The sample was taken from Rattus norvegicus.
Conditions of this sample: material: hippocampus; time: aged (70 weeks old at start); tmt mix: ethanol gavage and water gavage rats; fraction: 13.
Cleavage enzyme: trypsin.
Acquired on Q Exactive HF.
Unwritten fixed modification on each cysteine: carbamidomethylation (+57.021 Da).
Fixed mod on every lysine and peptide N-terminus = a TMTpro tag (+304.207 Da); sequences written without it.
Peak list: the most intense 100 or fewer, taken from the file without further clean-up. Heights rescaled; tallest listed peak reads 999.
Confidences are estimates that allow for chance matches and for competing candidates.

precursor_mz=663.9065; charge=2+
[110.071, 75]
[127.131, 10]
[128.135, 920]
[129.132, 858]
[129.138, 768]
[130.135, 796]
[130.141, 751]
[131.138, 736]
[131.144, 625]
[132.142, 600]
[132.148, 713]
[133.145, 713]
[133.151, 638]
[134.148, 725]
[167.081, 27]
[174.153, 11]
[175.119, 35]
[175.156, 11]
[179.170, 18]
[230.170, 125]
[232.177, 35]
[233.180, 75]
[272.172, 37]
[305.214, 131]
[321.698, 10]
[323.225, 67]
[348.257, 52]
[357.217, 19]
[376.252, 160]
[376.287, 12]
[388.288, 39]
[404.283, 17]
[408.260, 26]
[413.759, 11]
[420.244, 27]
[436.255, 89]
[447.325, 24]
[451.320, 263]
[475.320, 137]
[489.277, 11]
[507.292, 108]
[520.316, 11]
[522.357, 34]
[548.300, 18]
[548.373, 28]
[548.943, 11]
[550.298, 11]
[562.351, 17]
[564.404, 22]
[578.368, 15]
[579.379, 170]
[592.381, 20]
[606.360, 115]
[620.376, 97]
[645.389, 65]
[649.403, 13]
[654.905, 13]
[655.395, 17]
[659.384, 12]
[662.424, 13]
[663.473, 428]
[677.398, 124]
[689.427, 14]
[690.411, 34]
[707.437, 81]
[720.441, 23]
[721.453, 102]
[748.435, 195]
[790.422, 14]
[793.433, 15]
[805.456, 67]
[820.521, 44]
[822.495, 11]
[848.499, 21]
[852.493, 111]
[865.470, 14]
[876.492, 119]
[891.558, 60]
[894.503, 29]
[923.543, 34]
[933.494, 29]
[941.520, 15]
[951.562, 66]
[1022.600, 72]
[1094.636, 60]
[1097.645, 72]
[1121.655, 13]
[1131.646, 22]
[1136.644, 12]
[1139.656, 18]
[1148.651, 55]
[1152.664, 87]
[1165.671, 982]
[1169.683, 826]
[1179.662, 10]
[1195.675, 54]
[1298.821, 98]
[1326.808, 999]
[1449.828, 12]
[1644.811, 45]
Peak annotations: y1 +K = 451.320, y2 +A = 522.357, y3 +G = 579.379, y5 +AA = 721.453, y6 +M = 852.493, y7 +V = 951.562, b1 +A = 376.252, b2 +V = 475.320, b3 +M = 606.360, b4 +A = 677.398, b5 +A = 748.435, b6 +G = 805.456, b7 +A = 876.492, y3-NH3 = 562.351, b4-H2O = 659.384, a1 = 348.257, a2 = 447.325, a3 = 578.368, a4 = 649.403, a5 = 720.441, a7 = 848.499, parent-H2O²⁺ = 654.905, parent-NH3²⁺ = 655.395, parent = 1326.808, whole tag = 305.214, reporter ion = 127.131, reporter ion = 128.135, reporter ion = 129.132, reporter ion = 129.138, reporter ion = 130.135, reporter ion = 130.141, reporter ion = 131.138, reporter ion = 131.144, reporter ion = 132.142, reporter ion = 132.148, reporter ion = 133.145, reporter ion = 133.151, reporter ion = 134.148
Putative peptide: AVMAAGAK
Estimated confidence: confident
PTMs: only the fixed ones
Calculated mass: 1325.7986 Da
Error: -0.1 ppm
Explained intensity: 73%
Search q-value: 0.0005
Protein match: Sarcosine dehydrogenase, mitochondrial (Sardh, Q64380)
Order not shown by the fragments: none